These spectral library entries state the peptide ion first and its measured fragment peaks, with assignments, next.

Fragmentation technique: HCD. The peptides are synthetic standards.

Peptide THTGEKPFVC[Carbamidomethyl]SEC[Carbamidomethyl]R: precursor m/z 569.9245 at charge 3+
1. [1054.444,10] y8
2. [970.483,5]
3. [897.363,5]
4. [810.323,4] y6
5. [735.328,68] y12 2+
6. [726.323,4] y12-H2O 2+
7. [711.256,13] y5
8. [685.307,14] y11 2+ 13C
9. [684.803,14] y11 2+
10. [592.275,3]
11. [563.920,100] parent-H2O 3+
12. [563.599,4]
13. [561.787,3]
14. [560.744,3]
15. [558.908,3]
16. [558.250,3]
17. [555.250,6]
18. [554.921,3]
19. [551.223,7] y4
20. [549.913,4]
21. [549.249,4]
22. [536.241,12] y13 3+
23. [534.774,3]
24. [530.574,4]
25. [530.238,4]
26. [527.727,6] y8 2+
27. [507.231,3]
28. [499.261,4] b9 2+
29. [498.720,9]
30. [449.184,6]
31. [340.161,5] b3
32. [335.150,3] y2
33. [239.114,39] b2
34. [222.087,3]
35. [195.088,7]
36. [175.119,4] y1
37. [167.093,3]
38. [147.113,3]
39. [143.081,3]
40. [129.102,11]
How sure: confident